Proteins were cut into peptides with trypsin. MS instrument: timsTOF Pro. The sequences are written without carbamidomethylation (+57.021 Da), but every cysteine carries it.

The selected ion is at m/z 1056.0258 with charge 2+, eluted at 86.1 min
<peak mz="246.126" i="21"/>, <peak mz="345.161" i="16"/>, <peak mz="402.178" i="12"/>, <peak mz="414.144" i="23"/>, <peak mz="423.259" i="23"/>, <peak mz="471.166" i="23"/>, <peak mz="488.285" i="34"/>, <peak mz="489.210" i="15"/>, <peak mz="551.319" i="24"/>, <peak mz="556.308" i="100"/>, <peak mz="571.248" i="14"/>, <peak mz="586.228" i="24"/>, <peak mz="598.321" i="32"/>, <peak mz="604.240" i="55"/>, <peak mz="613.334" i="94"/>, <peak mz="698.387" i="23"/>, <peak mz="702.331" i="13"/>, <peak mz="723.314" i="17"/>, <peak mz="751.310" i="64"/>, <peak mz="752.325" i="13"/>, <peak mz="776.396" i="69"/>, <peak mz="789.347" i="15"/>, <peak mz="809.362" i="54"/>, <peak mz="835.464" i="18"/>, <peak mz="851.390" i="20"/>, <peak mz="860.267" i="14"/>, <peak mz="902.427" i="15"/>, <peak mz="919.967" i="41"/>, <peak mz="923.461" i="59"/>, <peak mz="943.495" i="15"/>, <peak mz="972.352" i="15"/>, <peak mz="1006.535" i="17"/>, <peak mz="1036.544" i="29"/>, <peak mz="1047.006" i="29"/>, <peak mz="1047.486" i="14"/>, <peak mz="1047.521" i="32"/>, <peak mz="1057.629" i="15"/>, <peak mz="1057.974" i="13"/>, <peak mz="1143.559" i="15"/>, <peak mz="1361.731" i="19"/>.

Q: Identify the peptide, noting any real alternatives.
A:
  CLAGSDFPNLLFYGPPGTGK (99%)

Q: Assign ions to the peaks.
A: 556.308 [y6] | 613.334 [y7] | 776.396 [y8] | 751.310 [b7] | 923.461 [y9] | 604.240 [b6] | 488.285 [int(NLLF)] | 1047.521 [prec-NH3^2+] | 1036.544 [y10] | 1047.006 [prec-H2O^2+] | 586.228 [b6-H2O] | 246.126 [a2] | 723.314 [a7] | 345.161 [b3] | 489.210 [b5] | 402.178 [b4]

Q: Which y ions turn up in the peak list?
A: y6, y7, y8, y9 and y10.